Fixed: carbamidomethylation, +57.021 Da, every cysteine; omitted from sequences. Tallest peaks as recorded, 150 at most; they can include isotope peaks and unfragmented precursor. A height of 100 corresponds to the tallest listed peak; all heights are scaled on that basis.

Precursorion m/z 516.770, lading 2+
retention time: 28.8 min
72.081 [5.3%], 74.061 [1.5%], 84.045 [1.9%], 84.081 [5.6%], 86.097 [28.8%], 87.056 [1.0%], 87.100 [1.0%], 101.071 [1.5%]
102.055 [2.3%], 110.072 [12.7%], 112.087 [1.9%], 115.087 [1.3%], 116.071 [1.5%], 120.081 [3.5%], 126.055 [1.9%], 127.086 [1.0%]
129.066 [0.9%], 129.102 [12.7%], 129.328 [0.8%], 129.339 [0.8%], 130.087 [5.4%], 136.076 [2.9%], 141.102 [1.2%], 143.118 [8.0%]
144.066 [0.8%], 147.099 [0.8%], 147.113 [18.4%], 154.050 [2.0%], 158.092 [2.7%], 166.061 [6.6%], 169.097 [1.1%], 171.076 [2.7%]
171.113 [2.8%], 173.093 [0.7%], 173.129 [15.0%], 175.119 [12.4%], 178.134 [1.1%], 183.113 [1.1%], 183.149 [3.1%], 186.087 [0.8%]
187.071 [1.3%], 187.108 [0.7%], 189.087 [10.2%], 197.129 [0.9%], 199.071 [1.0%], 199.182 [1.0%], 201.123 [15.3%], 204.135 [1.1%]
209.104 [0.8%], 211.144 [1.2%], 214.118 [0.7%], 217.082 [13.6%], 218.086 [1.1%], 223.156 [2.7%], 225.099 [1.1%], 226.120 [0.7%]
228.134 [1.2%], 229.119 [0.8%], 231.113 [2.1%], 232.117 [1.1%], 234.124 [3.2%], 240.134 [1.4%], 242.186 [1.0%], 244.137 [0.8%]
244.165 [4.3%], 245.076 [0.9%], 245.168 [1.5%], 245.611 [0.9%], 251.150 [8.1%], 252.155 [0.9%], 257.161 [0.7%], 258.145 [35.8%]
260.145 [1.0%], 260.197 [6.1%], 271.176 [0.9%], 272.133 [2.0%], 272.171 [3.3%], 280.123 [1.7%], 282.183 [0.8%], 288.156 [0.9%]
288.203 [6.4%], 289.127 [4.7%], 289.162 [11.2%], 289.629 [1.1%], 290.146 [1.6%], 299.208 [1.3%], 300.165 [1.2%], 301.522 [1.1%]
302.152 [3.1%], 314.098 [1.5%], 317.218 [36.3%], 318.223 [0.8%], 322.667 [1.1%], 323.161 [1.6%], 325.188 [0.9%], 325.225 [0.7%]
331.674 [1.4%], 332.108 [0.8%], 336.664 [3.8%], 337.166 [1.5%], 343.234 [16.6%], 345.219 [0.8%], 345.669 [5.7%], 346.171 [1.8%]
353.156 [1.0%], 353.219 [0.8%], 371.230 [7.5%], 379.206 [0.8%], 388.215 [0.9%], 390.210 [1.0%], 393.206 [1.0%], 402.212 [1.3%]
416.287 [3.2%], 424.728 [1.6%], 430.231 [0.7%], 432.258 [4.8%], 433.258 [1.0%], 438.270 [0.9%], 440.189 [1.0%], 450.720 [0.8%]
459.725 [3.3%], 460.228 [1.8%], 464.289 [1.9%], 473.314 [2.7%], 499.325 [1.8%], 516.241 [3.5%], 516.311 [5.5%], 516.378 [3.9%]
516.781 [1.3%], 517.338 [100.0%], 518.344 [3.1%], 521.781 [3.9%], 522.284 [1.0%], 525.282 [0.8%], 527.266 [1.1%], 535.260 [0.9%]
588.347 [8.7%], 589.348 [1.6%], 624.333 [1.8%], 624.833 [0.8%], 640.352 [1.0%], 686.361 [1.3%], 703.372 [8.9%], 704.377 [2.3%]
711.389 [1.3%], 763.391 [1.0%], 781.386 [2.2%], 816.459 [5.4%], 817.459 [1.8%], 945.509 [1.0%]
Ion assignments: 175.119 (y(1)) | 432.258 (y(4)) | 588.347 (y(6)) | 703.372 (y(7)) | 816.459 (y(8)) | 945.509 (y(9)) | 217.082 (b(2)) | 158.092 (y(1)-NH3) | 257.161 (y(2)-NH3) | 199.071 (b(2)-H2O) | 189.087 (a(2)) | 240.134 (int(VSA-H2O)) | 258.145 (int(VSA)) | 72.081 (immonium V) | 84.045 (immonium E-H2O) | 86.097 (immonium L/I) | 102.055 (immonium E) | 112.087 (immonium R-NH3) | 87.100 (immonium L/I 13C) | 218.086 (b(2) 13C) | 433.258 (y(4) 13C) | 589.348 (y(6) 13C) | 704.377 (y(7) 13C) | 817.459 (y(8) 13C)
Rank 1: SEIDGVSAVR
P(correct): 99%
Modified residues: none
Calculated mass: 1031.5247 Da
Cleavages seen: 6 of 9
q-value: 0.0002
Order not fixed by the main ion series: G5-V6, S7-V9

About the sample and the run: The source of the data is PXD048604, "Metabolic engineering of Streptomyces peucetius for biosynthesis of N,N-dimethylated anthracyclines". Species sampled: Streptomyces peucetius subsp. caesius. Cleaved with trypsin. The mass spectrometer used was Q Exactive HF, with HCD as the fragmentation method.